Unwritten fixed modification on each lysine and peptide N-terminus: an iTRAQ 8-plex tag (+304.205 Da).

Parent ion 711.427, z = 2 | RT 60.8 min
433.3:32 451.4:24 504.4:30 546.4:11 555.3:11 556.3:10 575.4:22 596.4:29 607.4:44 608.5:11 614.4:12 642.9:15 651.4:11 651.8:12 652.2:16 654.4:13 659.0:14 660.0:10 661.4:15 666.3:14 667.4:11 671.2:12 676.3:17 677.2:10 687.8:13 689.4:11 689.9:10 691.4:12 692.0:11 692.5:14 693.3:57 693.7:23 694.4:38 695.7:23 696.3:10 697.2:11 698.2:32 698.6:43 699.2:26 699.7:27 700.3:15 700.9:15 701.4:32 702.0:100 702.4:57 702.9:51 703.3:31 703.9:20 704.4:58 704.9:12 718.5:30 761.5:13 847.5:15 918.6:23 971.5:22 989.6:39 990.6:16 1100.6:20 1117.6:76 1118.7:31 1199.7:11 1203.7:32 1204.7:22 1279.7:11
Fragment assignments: 451.4 = y1, 661.4 = y3, 718.5 = y4, 847.5 = y5, 918.6 = y6, 989.6 = y7, 433.3 = b1, 504.4 = b2, 575.4 = b3, 704.4 = b4, 761.5 = b5, 971.5 = b7, 546.4 = y2-H2O, 702.0 = prec-H2O++, 990.6 = y7 13C
Candidate: QAAEGPLK (98%)
Modifications: only the fixed ones
Formula: C49[13C]14H108N16[15N]2O18
Intensity explained: 30%
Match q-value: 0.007
Precursor neutral mass: 1420.839 Da

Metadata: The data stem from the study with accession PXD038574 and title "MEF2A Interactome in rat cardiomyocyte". The specimen is from Rattus norvegicus. The sample: strain: Sprague Dawley; material: primary neonatal cardiomyocytes; treatment: anti-Flag immunoprecipitation; medium: DMEM/F12 with 10% fetal bovine serum; mixed conditions: 3 Flag-MEF2A transfected and 3 non-transfected control IPs. The protease here was trypsin. Which instrument and fragmentation? Orbitrap Fusion and CID. MS2 resolution: low (0.5 m/z tolerance).